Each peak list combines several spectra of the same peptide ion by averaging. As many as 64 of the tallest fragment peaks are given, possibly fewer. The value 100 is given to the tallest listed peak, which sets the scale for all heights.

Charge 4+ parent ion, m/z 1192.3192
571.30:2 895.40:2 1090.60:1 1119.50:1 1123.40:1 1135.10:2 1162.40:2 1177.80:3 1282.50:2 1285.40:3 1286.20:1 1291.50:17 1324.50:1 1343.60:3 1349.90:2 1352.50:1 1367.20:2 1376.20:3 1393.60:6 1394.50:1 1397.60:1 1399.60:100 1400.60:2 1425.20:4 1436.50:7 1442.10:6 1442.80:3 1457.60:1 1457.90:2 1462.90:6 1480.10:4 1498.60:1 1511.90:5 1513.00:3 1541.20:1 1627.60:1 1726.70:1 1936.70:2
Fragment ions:
1936.70 y33(2+)
1291.50 y33(3+)
1343.60 y35(3+)
1399.60 y37(3+)
1442.10 y38(3+)
571.30 b5
895.40 b9
1177.80 b12
1376.20 b37(3+)
1425.20 b38(3+)
1285.40 y33-H2O(3+)
Interpretation: VMVLQPAGVPGQYTYNSPHWGSFHSLSVVETDYDEYAFLFSK
ID confidence: confident
PTMs: none
Theoretical neutral mass: 4765.2475 Da
Share of listed intensity explained: 70%
Cleavages seen: 7 of 41
Source protein: Prostaglandin-H2 D-isomerase (Ptgds, P22057)
Organism: Rattus norvegicus
Stretches of unproven order: V1-L4, P6-A7, G8-V9, P10-Q12, Y13-A37, L39-K42

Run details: The specimen is from Rattus norvegicus. Spectra were acquired by CID fragmentation. The fragment scans are low resolution (about ±0.5 m/z).